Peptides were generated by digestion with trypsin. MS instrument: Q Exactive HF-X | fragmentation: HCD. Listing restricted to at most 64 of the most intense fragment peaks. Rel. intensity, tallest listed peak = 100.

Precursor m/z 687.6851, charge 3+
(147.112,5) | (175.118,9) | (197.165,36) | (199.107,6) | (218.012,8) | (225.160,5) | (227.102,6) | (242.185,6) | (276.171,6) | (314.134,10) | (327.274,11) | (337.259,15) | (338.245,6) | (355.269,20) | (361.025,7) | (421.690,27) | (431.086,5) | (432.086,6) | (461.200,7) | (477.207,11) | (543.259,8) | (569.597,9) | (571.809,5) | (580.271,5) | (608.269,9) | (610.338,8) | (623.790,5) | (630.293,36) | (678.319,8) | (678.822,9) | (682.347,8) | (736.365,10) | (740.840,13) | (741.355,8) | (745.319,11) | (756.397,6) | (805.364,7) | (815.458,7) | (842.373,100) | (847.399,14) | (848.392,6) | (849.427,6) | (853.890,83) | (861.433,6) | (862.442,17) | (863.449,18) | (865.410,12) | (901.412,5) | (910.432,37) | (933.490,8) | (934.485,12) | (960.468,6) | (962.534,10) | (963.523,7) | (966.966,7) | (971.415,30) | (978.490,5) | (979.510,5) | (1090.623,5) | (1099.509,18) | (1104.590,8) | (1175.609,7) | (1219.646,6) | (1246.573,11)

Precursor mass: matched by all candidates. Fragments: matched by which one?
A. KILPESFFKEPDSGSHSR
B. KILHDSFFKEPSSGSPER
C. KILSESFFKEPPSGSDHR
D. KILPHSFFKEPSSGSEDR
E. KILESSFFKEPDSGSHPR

KILPESFFKEPDSGSHSR, candidate A.

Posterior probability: 99%
Interpreted peaks:
175.118 → y1
543.259 → y5
630.293 → y6
745.319 → y7
842.373 → y8
421.690 → y8++
971.415 → y9
1099.509 → y10
1246.573 → y11
623.790 → y11++
740.840 → y13++
805.364 → y14++
853.890 → y15++
569.597 → y15+++
910.432 → y16++
966.966 → y17++
242.185 → b2
355.269 → b3
815.458 → b7
962.534 → b8
1090.623 → b9
610.338 → b10++
477.207 → y9-H2O++
225.160 → b2-NH3
337.259 → b3-H2O
338.245 → b3-NH3
327.274 → a3
199.107 → internal PE-CO
227.102 → internal PE
276.171 → internal FK
314.134 → internal PES
461.200 → internal PESF
608.269 → internal PESFF
736.365 → internal PESFFK